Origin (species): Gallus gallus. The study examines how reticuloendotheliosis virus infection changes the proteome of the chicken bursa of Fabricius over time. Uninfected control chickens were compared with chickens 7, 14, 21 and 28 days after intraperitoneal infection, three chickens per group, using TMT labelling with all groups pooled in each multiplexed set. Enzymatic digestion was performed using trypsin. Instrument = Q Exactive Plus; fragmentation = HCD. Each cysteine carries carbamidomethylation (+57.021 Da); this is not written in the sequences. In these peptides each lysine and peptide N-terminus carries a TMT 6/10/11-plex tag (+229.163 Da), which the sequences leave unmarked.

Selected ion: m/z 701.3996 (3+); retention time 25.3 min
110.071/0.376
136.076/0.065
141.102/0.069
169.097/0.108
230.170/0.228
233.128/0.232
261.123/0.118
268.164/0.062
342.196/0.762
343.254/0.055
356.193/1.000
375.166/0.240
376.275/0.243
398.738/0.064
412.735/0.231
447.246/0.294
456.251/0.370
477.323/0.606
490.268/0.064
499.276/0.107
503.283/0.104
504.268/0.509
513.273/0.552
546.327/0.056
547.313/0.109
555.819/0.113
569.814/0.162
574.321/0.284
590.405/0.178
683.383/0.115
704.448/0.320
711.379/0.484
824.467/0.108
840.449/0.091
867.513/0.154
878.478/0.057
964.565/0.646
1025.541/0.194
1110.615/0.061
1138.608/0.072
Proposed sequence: LCAHISNIPYNITK [confident, 99%]
Modifications: only the fixed ones
Formula: C89[13C]8H158N22[15N]2O25S
Precursor error: +0.5 ppm
Share of listed intensity explained: 82%
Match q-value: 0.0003
Order not fixed by the main ion series: none
Fragment annotation: 376.275 (y1), 477.323 (y2), 590.405 (y3), 704.448 (y4), 867.513 (y5), 964.565 (y6), 343.254 (b1), 503.283 (b2), 574.321 (b3), 711.379 (b4), 356.193 (b4++), 824.467 (b5), 412.735 (b5++), 456.251 (b6++), 1025.541 (b7), 513.273 (b7++), 569.814 (b8++), 447.246 (b6-H2O++), 504.268 (b7-H2O++), 546.327 (a3), 683.383 (a4), 233.128 (internal-PY-CO), 261.123 (internal-PY), 375.166 (internal-PYN), 110.071 (imm H), 136.076 (imm Y), 230.170 (tag ion)